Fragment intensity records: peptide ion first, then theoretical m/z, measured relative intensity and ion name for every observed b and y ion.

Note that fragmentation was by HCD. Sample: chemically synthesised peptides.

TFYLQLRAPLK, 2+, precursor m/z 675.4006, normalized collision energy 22
147.113 | 46 "y1" / 249.123 | 62 "b2" / 357.250 | 44 "y3" / 412.187 | 63 "b3" / 428.287 | 28 "y4" / 469.811 | 21 "y8²⁺" / 497.279 | 12 "b8²⁺" / 525.271 | 21 "b4" / 551.343 | 100 "y9²⁺" / 584.388 | 31 "y5" /
602.348 | 11 "b10²⁺" / 624.877 | 19 "y10²⁺" / 697.472 | 50 "y6" / 766.413 | 11 "b6" / 825.531 | 55 "y7" / 922.515 | 24 "b7" / 938.615 | 40 "y8" / 993.552 | 36 "b8" / 1101.678 | 42 "y9" / 1203.688 | 46 "b10"

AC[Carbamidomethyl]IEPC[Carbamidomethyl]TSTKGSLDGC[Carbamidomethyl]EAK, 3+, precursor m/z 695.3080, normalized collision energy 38
147.113 | 17 "y1" / 218.150 | 27 "y2" / 232.075 | 100 "b2" / 345.159 | 11 "b3" / 347.193 | 5 "y3" / 507.223 | 6 "y4" / 564.245 | 42 "y5" / 677.319 | 9 "y13²⁺" / 679.272 | 13 "y6" / 757.335 | 15 "y14²⁺" /
792.356 | 7 "y7" / 805.861 | 45 "y15²⁺" / 879.388 | 9 "y8" / 936.409 | 42 "y9" / 1064.504 | 17 "y10" / 1165.552 | 9 "y11" / 1252.584 | 13 "y12" / 1353.631 | 7 "y13"

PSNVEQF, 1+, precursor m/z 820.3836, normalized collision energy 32
166.086 | 3 "y1" / 185.092 | 10 "b2" / 294.145 | 8 "y2" / 299.135 | 100 "b3" / 398.203 | 60 "b4" / 527.246 | 35 "b5" / 655.305 | 14 "b6"

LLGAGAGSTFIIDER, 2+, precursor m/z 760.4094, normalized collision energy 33
175.119 | 17 "y1" / 227.175 | 40 "b2" / 284.197 | 50 "b3" / 304.162 | 79 "y2" / 355.234 | 5 "b4" / 412.255 | 3 "b5" / 419.188 | 21 "y3" / 483.293 | 2 "b6" / 532.273 | 24 "y4" / 540.314 | 1 "b7" /
627.346 | 1 "b8" / 645.357 | 21 "y5" / 647.325 | 3 "y13²⁺" / 703.867 | 3 "y14²⁺" / 792.425 | 27 "y6" / 875.462 | 3 "b10" / 893.473 | 28 "y7" / 980.505 | 30 "y8" / 1037.526 | 100 "y9" / 1108.563 | 28 "y10" /
1165.585 | 75 "y11" / 1236.622 | 15 "y12" / 1293.643 | 81 "y13" / 1406.727 | 3 "y14"

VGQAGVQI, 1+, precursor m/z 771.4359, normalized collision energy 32
157.097 | 14 "b2" / 260.160 | 41 "y2" / 285.156 | 100 "b3" / 356.193 | 53 "b4" / 359.229 | 8 "y3" / 413.214 | 69 "b5" / 416.250 | 4 "y4" / 487.287 | 11 "y5" / 512.283 | 48 "b6" / 615.346 | 4 "y6" /
640.341 | 18 "b7" / 672.367 | 2 "y7"

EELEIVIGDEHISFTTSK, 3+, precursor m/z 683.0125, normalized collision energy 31
147.113 | 31 "y1" / 234.145 | 14 "y2" / 259.092 | 58 "b2" / 335.193 | 13 "y3" / 372.177 | 13 "b3" / 436.240 | 13 "y4" / 460.745 | 13 "y8²⁺" / 501.219 | 11 "b4" / 525.267 | 11 "y9²⁺" / 582.780 | 12 "y10²⁺" /
583.309 | 12 "y5" / 611.291 | 77 "y11²⁺" / 614.303 | 4 "b5" / 667.833 | 100 "y12²⁺" / 670.341 | 46 "y6" / 717.367 | 88 "y13²⁺" / 773.909 | 36 "y14²⁺" / 783.425 | 29 "y7" / 838.430 | 19 "y15²⁺" / 894.973 | 24 "y16²⁺" /
920.484 | 31 "y8" / 1049.526 | 11 "y9" / 1164.553 | 6 "y10" / 1221.575 | 36 "y11" / 1334.659 | 18 "y12"

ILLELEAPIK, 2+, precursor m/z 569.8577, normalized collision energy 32
147.113 | 5 "y1" / 227.175 | 58 "b2" / 260.197 | 2 "y2" / 340.259 | 5 "b3" / 357.250 | 44 "y3" / 428.287 | 26 "y4" / 456.774 | 2 "y8²⁺" / 469.302 | 4 "b4" / 557.329 | 15 "y5" / 670.413 | 37 "y6" /
799.456 | 48 "y7" / 912.540 | 100 "y8" / 1025.624 | 18 "y9"

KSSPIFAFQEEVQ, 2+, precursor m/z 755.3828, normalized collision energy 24
147.076 | 100 "y1" / 216.134 | 3 "b2" / 246.145 | 49 "y2" / 303.166 | 10 "b3" / 375.187 | 5 "y3" / 503.771 | 2 "b9²⁺" / 504.230 | 8 "y4" / 513.303 | 30 "b5" / 568.293 | 12 "b10²⁺" / 632.289 | 15 "y5" /
632.814 | 41 "b11²⁺" / 660.372 | 31 "b6" / 682.348 | 23 "b12²⁺" / 731.409 | 44 "b7" / 779.357 | 19 "y6" / 850.394 | 8 "y7" / 878.477 | 22 "b8" / 997.463 | 9 "y8" / 1006.536 | 14 "b9" / 1135.578 | 11 "b10" /
1207.599 | 4 "y10" / 1264.621 | 40 "b11" / 1363.689 | 40 "b12"

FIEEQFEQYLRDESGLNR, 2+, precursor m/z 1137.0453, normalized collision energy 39
175.119 | 92 "y1" / 261.160 | 90 "b2" / 289.162 | 15 "y2" / 390.202 | 43 "b3" / 402.246 | 7 "y3" / 459.267 | 21 "y4" / 519.245 | 24 "b4" / 530.281 | 4 "y9²⁺" / 546.299 | 73 "y5" / 611.812 | 7 "y10²⁺" /
647.304 | 12 "b5" / 675.342 | 100 "y6" / 675.842 | 30 "y11²⁺" / 740.363 | 5 "y12²⁺" / 790.369 | 42 "y7" / 794.372 | 8 "b6" / 813.897 | 7 "y13²⁺" / 877.926 | 19 "y14²⁺" / 923.415 | 5 "b7" / 942.448 | 21 "y15²⁺" /
946.470 | 2 "y8" / 1006.969 | 4 "y16²⁺" / 1051.473 | 4 "b8" / 1059.554 | 2 "y9" / 1063.511 | 4 "y17²⁺" / 1214.536 | 2 "b9" / 1222.617 | 2 "y10" / 1483.722 | 6 "b11" / 1598.749 | 19 "b12" / 1727.791 | 6 "b13" /
1871.845 | 2 "b15"

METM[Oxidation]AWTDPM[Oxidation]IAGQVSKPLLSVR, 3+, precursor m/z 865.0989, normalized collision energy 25
261.090 | 16 "b2" / 362.138 | 16 "b3" / 509.173 | 16 "b4" / 580.211 | 32 "b5" / 627.880 | 11 "y12²⁺" / 684.440 | 16 "y6" / 766.290 | 26 "b6" / 806.466 | 63 "y15²⁺" / 863.980 | 42 "y16²⁺" / 867.338 | 5 "b7" /
899.567 | 11 "y8" / 914.503 | 100 "y17²⁺" / 982.365 | 5 "b8" / 1007.543 | 74 "y18²⁺" / 1043.062 | 53 "y19²⁺" / 1116.579 | 11 "y20²⁺" / 1167.103 | 11 "y21²⁺" / 1183.716 | 11 "y11"

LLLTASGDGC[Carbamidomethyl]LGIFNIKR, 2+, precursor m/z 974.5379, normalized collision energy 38
175.119 | 79 "y1" / 227.175 | 100 "b2" / 303.214 | 10 "y2" / 340.259 | 7 "b3" / 530.341 | 10 "y4" / 677.409 | 30 "y5" / 790.493 | 7 "y6" / 847.515 | 55 "y7" / 960.599 | 29 "y8" / 1101.561 | 8 "b11" /
1120.630 | 8 "y9" / 1177.651 | 89 "y10" / 1292.678 | 22 "y11" / 1349.699 | 38 "y12" / 1436.731 | 49 "y13" / 1507.769 | 33 "y14" / 1608.816 | 11 "y15"

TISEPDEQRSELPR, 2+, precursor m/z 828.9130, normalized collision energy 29
175.119 | 11 "y1" / 215.139 | 16 "b2" / 272.172 | 16 "y2" / 302.171 | 11 "b3" / 385.256 | 26 "y3" / 443.249 | 26 "y7²⁺" / 507.770 | 74 "y8²⁺" / 601.330 | 11 "y5" / 613.810 | 100 "y10²⁺" / 721.847 | 16 "y12²⁺" /
1272.570 | 21 "b11" / 1385.654 | 16 "b12"

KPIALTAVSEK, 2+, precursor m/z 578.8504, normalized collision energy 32
147.113 | 22 "y1" / 226.155 | 22 "b2" / 276.155 | 9 "y2" / 339.239 | 19 "b3" / 363.187 | 31 "y3" / 410.276 | 12 "b4" / 462.256 | 11 "y4" / 505.798 | 3 "b10²⁺" / 514.803 | 59 "y10²⁺" / 523.360 | 10 "b5" /
533.293 | 13 "y5" / 624.408 | 4 "b6" / 634.341 | 29 "y6" / 695.445 | 11 "b7" / 747.425 | 31 "y7" / 794.513 | 14 "b8" / 818.462 | 89 "y8" / 881.545 | 7 "b9" / 931.546 | 53 "y9" / 1010.588 | 12 "b10" /
1028.599 | 100 "y10"